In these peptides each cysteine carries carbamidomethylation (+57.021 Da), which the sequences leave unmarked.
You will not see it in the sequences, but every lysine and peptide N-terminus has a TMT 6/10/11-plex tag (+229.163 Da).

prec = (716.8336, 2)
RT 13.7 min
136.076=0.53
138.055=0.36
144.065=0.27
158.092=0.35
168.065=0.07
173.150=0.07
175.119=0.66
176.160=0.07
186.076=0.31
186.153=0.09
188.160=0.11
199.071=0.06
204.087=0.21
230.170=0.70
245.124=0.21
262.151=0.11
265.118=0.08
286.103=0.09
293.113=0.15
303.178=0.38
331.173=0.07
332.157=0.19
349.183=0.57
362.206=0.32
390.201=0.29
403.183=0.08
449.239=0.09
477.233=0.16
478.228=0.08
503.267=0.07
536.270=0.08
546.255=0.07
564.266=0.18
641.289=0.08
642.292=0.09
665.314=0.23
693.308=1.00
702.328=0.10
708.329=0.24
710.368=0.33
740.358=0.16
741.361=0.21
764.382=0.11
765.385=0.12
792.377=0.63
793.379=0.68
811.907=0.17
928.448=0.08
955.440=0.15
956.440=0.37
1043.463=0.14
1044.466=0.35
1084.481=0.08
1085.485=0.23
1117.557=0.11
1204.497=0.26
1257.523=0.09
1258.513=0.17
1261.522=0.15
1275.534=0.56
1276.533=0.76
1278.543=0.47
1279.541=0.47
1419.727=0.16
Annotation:
136.08 → immonium Y
158.09 → y1-NH3
175.12 → y1
230.17 → whole tag
245.12 → y2-NH3
262.15 → y2
265.12 → internal YE-CO
293.11 → internal YE
331.17 → y3-H2O
332.16 → y3-NH3
349.18 → y3
362.21 → a1
390.20 → b1
403.18 → internal SSEV
449.24 → a2
477.23 → b2
478.23 → y4
536.27 → a3
546.26 → b3-H2O
564.27 → b3
641.29 → y5
665.31 → a4
693.31 → b4
740.36 → y6
764.38 → a5
792.38 → b5
955.44 → b6
956.44 → y8
1043.46 → y9
1084.48 → b7
Assignment: CSSEVYESSR
Match probability: 99%
Runners-up: none in contention
Calculated mass: 1431.6503 Da | Intensity explained: 50% | Source protein: Copine 4 (Cpne4, A0ABK0LVU1) | Taxon: Rattus norvegicus | Observed mass: 1431.653 Da | Residues whose order the peaks leave open: none

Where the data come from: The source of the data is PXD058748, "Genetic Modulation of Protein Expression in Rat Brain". The sample originates from Rattus norvegicus. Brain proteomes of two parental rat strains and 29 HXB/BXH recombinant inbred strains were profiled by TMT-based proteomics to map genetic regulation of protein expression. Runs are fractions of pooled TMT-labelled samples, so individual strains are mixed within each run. Conditions of this sample: material: whole brain. Cleavage enzyme: trypsin. Spectra were acquired by HCD fragmentation; the instrument was Orbitrap Fusion.